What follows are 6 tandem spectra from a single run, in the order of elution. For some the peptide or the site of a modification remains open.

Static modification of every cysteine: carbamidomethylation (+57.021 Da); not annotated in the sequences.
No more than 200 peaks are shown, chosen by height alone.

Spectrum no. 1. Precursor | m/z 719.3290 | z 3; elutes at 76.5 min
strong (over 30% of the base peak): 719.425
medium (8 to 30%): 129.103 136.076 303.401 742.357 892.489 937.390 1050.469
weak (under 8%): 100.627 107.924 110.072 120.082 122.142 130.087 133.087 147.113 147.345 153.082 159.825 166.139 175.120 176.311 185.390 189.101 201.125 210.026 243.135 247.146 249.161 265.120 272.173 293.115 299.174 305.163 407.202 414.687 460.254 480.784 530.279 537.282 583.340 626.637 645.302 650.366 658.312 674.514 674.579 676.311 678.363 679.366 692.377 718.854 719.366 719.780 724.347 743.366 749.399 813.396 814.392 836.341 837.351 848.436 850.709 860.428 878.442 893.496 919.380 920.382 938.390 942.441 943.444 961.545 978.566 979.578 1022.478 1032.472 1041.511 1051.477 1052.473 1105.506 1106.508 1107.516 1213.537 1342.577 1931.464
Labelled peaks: 110.072 is imm. H, 120.082 is imm. F, 129.103 is y1-H2O+, 130.087 is y1-NH3+, 136.076 is imm. Y, 147.113 is y1+, 265.120 is int(YE-CO), 293.115 is int(YE), 407.202 is y7++, 530.279 is y4+, 645.302 is y5+, 676.311 is b5+, 678.363 is y6-CH4SO+, 679.366 is y6-CH4SO+ iso1, 724.347 is y6-H2O+, 742.357 is y6+, 743.366 is y6+ iso1, 749.399 is y7-CH4SO+, 813.396 is y7+, 836.341 is b6+, 837.351 is b6+ iso1, 878.442 is y8-CH4SO+, 919.380 is b7-H2O+, 920.382 is b7-H2O+ iso1, 937.390 is b7+, 938.390 is b7+ iso1, 942.441 is y8+, 943.444 is y8+ iso1, 1022.478 is a8+, 1032.472 is b8-H2O+, 1041.511 is y9-CH4SO+, 1050.469 is b8+, 1051.477 is b8+ iso1, 1052.473 is b8+ iso2, 1105.506 is y9+, 1106.508 is y9+ iso1, 1107.516 is y9+ iso2, 1213.537 is b9+, 1342.577 is b10+
Matches:
- QRFEDCTLYEAPDHM(ox)VK selected as M+1	secure

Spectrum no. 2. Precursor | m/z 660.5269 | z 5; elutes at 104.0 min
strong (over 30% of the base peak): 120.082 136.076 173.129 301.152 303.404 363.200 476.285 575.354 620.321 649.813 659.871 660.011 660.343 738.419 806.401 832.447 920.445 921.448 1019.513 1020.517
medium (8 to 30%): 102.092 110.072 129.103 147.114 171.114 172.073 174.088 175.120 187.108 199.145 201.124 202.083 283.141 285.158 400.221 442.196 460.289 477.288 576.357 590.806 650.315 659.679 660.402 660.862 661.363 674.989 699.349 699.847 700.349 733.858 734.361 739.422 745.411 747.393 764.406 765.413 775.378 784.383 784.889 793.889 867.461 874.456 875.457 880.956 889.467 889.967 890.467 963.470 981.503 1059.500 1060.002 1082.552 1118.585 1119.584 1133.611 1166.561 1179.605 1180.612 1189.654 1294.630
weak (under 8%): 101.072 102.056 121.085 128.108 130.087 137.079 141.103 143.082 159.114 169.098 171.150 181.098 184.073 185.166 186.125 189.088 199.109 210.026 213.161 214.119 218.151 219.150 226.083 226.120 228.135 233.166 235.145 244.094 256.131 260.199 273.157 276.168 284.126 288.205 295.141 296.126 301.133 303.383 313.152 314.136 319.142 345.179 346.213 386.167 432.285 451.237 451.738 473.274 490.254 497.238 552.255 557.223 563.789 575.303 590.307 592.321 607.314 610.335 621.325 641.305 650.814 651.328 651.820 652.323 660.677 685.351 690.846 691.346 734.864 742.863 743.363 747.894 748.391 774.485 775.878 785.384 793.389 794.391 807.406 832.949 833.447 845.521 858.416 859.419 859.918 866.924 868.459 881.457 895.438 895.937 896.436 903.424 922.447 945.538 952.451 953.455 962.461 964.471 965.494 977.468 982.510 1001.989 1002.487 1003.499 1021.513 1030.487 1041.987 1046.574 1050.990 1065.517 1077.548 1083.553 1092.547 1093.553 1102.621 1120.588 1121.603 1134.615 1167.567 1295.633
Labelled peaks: 102.056 is imm. E, 110.072 is imm. H, 120.082 is imm. F, 121.085 is imm. F iso1, 136.076 is imm. Y, 137.079 is imm. Y iso1, 141.103 is int(PA-CO), 159.114 is int(VS-CO), 169.098 is int(PA), 171.114 is int(PT-CO), 172.073 is int(GN), 173.129 is int(IS-CO), 174.088 is int(SN-CO), 175.120 is y1+, 181.098 is int(PT-H2O), 184.073 is int(SN-H2O), 185.166 is int(VI-CO), 186.125 is int(NV-CO), 187.108 is int(VS), 189.088 is int(ST), 199.109 is int(PT), 201.124 is int(IS), 202.083 is int(SN), 213.161 is int(VI), 214.119 is int(NV), 226.083 is int(NE-H2O), 228.135 is b4-H2O++, 244.094 is int(NE), 256.131 is int(PAS), 276.168 is y2+, 295.141 is int(PTN-H2O), 296.126 is int(DPT-H2O), 313.152 is int(PTN), 314.136 is int(DPT), 319.142 is int(NFG), 345.179 is b3+, 363.200 is y3+, 386.167 is int(GNVD), 442.196 is int(PTNE), 473.274 is b4+, 476.285 is y4+, 477.288 is y4+ iso1, 490.254 is b9++, 563.789 is b10++, 575.354 is y5+, 576.357 is y5+ iso1, 590.307 is y10++, 590.806 is y10++ iso1, 592.321 is b5-H2O+, 610.335 is b5+, 641.305 is b12-NH3++, 649.813 is b12++, 650.315 is b12++ iso1, 650.814 is b12++ iso2, 699.349 is b13++, 699.847 is b13++ iso1, 700.349 is b13++ iso2, 733.858 is b14-H2O++, 734.361 is b14-H2O++ iso1, 734.864 is b14-H2O++ iso2, 738.419 is y6+, 739.422 is y6+ iso1, 742.863 is b14++, 743.363 is b14++ iso1, 784.383 is b15-H2O++, 784.889 is b15-H2O++ iso1, 785.384 is b15-H2O++ iso2, 793.389 is b15++, 793.889 is b15++ iso1, 794.391 is b15++ iso2, 858.416 is b16-NH3++, 866.924 is b16++, 867.461 is y7+, 868.459 is y7+ iso1, 895.438 is b17++, 895.937 is b17++ iso1, 896.436 is b17++ iso2, 952.451 is b18++, 981.503 is y8+, 982.510 is y8+ iso1, 1001.989 is b19++, 1002.487 is b19++ iso1, 1050.990 is b20-NH3++, 1059.500 is b20++, 1060.002 is b20++ iso1, 1065.517 is y9-NH3+, 1082.552 is y9+, 1083.553 is y9+ iso1, 1166.561 is b11-NH3+, 1167.567 is b11-NH3+ iso1, 1179.605 is y10+, 1180.612 is y10+ iso1, 1294.630 is y11+, 1295.633 is y11+ iso1
Matches:
- KTDKHPASNFGDVSTFGNVDPTNEYVISTR selected as M+2	secure

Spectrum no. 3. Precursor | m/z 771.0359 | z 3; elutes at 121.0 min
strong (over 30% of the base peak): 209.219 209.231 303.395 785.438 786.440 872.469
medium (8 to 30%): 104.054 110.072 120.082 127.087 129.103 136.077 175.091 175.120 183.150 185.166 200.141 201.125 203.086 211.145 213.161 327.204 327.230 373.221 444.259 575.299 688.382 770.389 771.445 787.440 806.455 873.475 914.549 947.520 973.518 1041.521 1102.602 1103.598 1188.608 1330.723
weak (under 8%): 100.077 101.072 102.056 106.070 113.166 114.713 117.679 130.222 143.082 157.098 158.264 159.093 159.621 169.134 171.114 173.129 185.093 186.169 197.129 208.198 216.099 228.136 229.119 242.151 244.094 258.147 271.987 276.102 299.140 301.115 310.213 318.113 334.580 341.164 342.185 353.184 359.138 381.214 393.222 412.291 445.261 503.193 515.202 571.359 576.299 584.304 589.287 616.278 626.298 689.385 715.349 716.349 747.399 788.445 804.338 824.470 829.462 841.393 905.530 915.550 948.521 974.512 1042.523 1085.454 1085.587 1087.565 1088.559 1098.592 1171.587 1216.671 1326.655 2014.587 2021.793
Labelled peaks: 101.072 is imm. Q, 104.054 is imm. M, 175.091 is a2+, 175.120 is y1+, 203.086 is b2+, 276.102 is int(GMS), 301.115 is int(DQG), 318.113 is b3+, 327.204 is int(GLVG), 342.185 is int(PLM), 373.221 is y3+, 393.222 is y7++, 444.259 is y4+, 445.261 is y4+ iso1, 503.193 is b5+, 575.299 is y5+, 576.299 is y5+ iso1, 616.278 is b6+, 688.382 is y6+, 689.385 is y6+ iso1, 715.349 is b7+, 716.349 is b7+ iso1, 785.438 is y7+, 786.440 is y7+ iso1, 787.440 is y7+ iso2, 788.445 is y7+ iso3, 872.469 is y8+, 873.475 is y8+ iso1, 973.518 is y9+, 974.512 is y9+ iso1, 1087.565 is y10+, 1088.559 is y10+ iso1, 1171.587 is y11-NH3+, 1188.608 is y11+
Matches:
- AMDQGLVGMSMTNTSPLMAPTR selected as M+2	secure

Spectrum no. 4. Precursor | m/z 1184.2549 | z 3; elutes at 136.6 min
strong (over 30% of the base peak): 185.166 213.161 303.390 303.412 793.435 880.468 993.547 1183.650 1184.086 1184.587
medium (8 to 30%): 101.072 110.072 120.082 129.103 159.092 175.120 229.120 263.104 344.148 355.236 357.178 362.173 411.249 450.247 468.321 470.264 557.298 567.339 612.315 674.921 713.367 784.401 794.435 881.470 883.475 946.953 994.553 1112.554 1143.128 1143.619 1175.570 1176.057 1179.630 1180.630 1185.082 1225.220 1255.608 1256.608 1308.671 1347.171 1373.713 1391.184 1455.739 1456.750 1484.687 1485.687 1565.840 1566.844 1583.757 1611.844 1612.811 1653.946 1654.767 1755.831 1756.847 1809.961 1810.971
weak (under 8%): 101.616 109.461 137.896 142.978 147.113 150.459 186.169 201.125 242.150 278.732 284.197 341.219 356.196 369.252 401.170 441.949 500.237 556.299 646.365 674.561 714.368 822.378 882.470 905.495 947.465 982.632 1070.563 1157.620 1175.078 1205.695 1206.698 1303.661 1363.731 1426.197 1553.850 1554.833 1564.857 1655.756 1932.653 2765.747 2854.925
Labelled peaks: 110.072 is imm. H, 120.082 is imm. F, 159.092 is imm. W, 175.120 is y1+, 185.166 is a2+, 186.169 is a2+ iso1, 201.125 is int(IS), 213.161 is b2+, 229.120 is int(LD), 344.148 is int(LDD), 401.170 is int(LDDG), 411.249 is y3+, 556.299 is b5+, 567.339 is y5+, 793.435 is y7+, 794.435 is y7+ iso1, 880.468 is y8+, 881.470 is y8+ iso1, 882.470 is y8+ iso2, 993.547 is y9+, 994.553 is y9+ iso1, 1179.630 is y10+, 1180.630 is y10+ iso1, 1303.661 is y24++, 1308.671 is y11+, 1347.171 is y25++, 1426.197 is y27++, 1455.739 is y12+, 1456.750 is y12+ iso1, 1554.833 is y13+, 1611.844 is y14+
Matches:
- LVLDDGSASSATGDIHGN(deam)IDGVFEWISPEGVHVR	uncertain
- LVLDDGSASSATGDIHGNIDGVFEWISPEGVHVR selected as M+1	outside chance

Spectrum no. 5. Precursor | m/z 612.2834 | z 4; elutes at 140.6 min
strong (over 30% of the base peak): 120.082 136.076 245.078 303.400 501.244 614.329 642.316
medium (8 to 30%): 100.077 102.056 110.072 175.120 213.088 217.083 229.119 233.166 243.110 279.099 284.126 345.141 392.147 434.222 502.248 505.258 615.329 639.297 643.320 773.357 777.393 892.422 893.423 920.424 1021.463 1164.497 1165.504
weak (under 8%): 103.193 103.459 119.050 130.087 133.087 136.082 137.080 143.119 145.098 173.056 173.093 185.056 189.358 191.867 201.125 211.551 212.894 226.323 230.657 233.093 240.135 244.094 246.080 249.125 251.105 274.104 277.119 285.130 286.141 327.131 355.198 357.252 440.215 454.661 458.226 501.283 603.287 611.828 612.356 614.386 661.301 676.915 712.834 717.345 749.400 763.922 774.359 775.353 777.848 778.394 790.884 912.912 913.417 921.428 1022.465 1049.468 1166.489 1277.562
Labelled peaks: 102.056 is imm. E, 110.072 is imm. H, 120.082 is imm. F, 136.076 is imm. Y, 137.080 is imm. Y iso1, 145.098 is int(AT-CO), 173.056 is int(GD), 173.093 is int(AT), 175.120 is y1+, 201.125 is int(DL-CO), 217.083 is int(DE-CO), 229.119 is int(DL), 245.078 is int(DE), 246.080 is int(DE) iso1, 249.125 is int(EF-CO), 251.105 is int(YD-CO), 274.104 is int(TGD), 277.119 is int(EF), 279.099 is int(YD), 286.141 is int(GDL), 345.141 is int(ATGD), 392.147 is int(DEF), 434.222 is y3+, 501.244 is b5+, 502.248 is b5+ iso1, 505.258 is y4+, 614.329 is b6+, 615.329 is b6+ iso1, 639.297 is y10++, 642.316 is y5+, 643.320 is y5+ iso1, 712.834 is y11++, 749.400 is a7+, 773.357 is y6+, 774.359 is y6+ iso1, 777.393 is b7+, 778.394 is b7+ iso1, 892.422 is b8+, 893.423 is b8+ iso1, 920.424 is y7+, 921.428 is y7+ iso1, 1021.463 is b9+, 1022.465 is b9+ iso1, 1049.468 is y8+, 1164.497 is y9+, 1165.504 is y9+ iso1
Matches:
- RATGDLYDEFIDEFMHACVR selected as M+1	secure

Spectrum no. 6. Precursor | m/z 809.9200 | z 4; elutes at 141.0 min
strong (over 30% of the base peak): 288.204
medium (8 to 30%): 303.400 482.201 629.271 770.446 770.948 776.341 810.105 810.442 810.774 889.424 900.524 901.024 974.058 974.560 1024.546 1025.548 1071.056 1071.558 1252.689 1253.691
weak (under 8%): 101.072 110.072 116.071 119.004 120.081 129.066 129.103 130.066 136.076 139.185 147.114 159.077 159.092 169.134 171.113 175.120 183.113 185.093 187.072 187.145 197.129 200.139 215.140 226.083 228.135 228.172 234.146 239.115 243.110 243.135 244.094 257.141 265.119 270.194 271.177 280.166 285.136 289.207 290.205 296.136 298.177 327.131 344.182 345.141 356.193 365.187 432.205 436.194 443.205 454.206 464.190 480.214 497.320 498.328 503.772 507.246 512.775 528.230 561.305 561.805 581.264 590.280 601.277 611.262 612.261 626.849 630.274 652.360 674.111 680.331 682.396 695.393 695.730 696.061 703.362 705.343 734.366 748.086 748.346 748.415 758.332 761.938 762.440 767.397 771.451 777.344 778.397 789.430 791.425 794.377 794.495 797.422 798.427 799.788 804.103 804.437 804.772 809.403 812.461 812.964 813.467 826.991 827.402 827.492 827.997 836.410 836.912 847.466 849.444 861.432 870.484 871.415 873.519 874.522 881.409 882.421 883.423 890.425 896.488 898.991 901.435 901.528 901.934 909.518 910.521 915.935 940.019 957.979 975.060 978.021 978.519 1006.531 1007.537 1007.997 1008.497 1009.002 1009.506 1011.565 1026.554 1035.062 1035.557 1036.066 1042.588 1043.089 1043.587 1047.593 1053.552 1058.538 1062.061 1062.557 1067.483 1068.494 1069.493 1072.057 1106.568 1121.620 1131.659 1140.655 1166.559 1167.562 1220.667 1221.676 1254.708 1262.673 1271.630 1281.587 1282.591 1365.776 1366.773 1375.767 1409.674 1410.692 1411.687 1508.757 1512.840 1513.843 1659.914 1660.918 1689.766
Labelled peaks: 101.072 is a2+, 129.066 is b2+, 129.103 is y1-H2O+, 136.076 is imm. Y, 147.114 is y1+, 159.092 is imm. W, 200.139 is a3+, 228.135 is b3+, 234.146 is y2+, 365.187 is y3+, 432.205 is y8-H2O++, 480.214 is y4+, 497.320 is b5+, 498.328 is b5+ iso1, 503.772 is b10-H2O++, 512.775 is b10++, 561.305 is b11++, 561.805 is b11++ iso1, 581.264 is y5+, 652.360 is b13-H2O++, 680.331 is y6+, 705.343 is y12++, 794.377 is y7+, 794.495 is b8+, 827.402 is y14-H2O++, 836.410 is y14++, 836.912 is y14++ iso1, 881.409 is y8+, 909.518 is b9+, 910.521 is b9+ iso1, 1006.531 is b10-H2O+, 1007.537 is b10-H2O+ iso1, 1007.997 is y17++, 1008.497 is y17++ iso1, 1009.002 is y17++ iso2, 1009.506 is y17++ iso3, 1024.546 is b10+, 1025.548 is b10+ iso1, 1026.554 is b10+ iso2, 1035.062 is b19++, 1035.557 is b19++ iso1, 1036.066 is b19++ iso2, 1067.483 is y9+, 1068.494 is y9+ iso1, 1069.493 is y9+ iso2, 1166.559 is y10+, 1167.562 is y10+ iso1, 1220.667 is b12+, 1221.676 is b12+ iso1, 1281.587 is y11+, 1282.591 is y11+ iso1, 1409.674 is y12+, 1508.757 is y13+
Matches:
- GAVLRPSLDDPVTIEYVKDVWSNVTDMSK selected as M+2	secure

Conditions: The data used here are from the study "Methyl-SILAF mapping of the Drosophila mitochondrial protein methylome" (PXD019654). Sample organism: Drosophila melanogaster. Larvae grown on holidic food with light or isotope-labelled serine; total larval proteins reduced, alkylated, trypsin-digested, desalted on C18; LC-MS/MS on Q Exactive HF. The digesting enzyme was trypsin. Dissociation method: HCD.